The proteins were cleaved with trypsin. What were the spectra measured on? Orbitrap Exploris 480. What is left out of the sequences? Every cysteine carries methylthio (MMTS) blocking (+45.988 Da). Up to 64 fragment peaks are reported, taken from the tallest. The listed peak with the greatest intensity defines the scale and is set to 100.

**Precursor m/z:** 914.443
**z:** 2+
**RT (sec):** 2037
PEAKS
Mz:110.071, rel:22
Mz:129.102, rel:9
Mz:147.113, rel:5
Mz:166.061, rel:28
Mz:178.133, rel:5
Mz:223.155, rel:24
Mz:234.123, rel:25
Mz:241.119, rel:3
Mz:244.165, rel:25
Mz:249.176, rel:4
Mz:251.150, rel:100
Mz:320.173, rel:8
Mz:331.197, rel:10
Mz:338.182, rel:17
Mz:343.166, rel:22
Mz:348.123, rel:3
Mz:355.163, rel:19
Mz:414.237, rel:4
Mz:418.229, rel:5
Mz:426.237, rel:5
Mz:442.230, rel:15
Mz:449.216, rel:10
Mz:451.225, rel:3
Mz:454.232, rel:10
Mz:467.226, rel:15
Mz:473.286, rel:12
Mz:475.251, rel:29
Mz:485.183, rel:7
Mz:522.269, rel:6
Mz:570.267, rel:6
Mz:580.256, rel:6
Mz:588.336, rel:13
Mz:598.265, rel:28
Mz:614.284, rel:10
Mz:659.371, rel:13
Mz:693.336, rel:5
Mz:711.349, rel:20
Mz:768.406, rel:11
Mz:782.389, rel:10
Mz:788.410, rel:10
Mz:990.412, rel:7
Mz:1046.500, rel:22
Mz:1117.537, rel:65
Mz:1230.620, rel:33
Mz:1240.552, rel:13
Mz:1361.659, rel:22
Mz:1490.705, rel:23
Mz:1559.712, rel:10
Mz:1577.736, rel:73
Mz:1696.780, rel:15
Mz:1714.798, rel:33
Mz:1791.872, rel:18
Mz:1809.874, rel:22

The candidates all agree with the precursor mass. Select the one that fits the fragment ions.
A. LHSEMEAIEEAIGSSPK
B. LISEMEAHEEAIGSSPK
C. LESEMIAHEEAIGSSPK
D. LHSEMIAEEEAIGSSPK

D. Matched b and y ions by option: 18 for A, 10 for B, 10 for C and 22 for D.

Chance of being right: 99%
Peak identities: 147.11 [y_1], 244.17 [y_2], 331.20 [y_3], 418.23 [y_4], 475.25 [y_5], 588.34 [y_6], 659.37 [y_7], 788.41 [y_8], 1046.50 [y_10], 1117.54 [y_11], 1230.62 [y_12], 1361.66 [y_13], 1490.71 [y_14], 1577.74 [y_15], 1714.80 [y_16], 251.15 [b_2], 338.18 [b_3], 467.23 [b_4], 598.27 [b_5], 711.35 [b_6], 782.39 [b_7], 1240.55 [b_11], 129.10 [y_1-18], 1559.71 [y_15-18], 1696.78 [y_16-18], 320.17 [b_3-18], 449.22 [b_4-18], 580.26 [b_5-18], 693.34 [b_6-18], 223.16 [a_2], 570.27 [a_5], 348.12 [internal SEM], 485.18 [internal HSEM], 110.07 [immonium H]